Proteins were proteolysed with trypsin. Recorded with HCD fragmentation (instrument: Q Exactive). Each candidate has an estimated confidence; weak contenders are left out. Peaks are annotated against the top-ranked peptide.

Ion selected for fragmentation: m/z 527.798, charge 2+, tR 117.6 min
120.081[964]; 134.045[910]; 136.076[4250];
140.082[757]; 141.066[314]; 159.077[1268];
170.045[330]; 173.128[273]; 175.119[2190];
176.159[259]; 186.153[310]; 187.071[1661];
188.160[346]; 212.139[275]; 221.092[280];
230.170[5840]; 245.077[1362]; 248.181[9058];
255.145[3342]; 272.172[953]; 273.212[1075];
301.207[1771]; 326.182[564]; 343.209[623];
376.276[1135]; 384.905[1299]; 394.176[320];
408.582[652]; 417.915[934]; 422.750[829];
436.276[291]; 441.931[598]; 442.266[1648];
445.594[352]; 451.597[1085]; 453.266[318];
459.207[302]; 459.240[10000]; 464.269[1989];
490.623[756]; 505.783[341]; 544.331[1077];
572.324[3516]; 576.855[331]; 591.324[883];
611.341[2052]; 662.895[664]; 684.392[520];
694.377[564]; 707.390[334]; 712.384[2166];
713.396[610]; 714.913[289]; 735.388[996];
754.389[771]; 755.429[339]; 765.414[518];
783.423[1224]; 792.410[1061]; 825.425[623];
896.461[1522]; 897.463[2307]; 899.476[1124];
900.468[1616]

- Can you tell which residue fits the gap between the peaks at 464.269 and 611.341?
  A residue mass of 147.068, that of phenylalanine (F), matches the observed gap of 147.072.

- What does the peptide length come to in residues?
  7 residues in total.

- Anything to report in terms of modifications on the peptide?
  Yes. Present: a TMT 6/10/11-plex tag on the N-terminus.

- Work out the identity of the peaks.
  175.119: y1
272.172: y2
343.209: y3
591.324: y5
754.389: y6
301.207: b1
464.269: b2
611.341: b3
712.384: b4
783.423: b5
255.145: y2-NH3
326.182: y3-NH3
694.377: b4-H2O
765.414: b5-H2O
273.212: a1
436.276: a2
684.392: a4
755.429: a5
120.081: imm(F)
136.076: imm(Y)
230.170: tag ion

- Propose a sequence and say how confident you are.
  {"(tmt)-AYFTAPR": "secure, 99%"}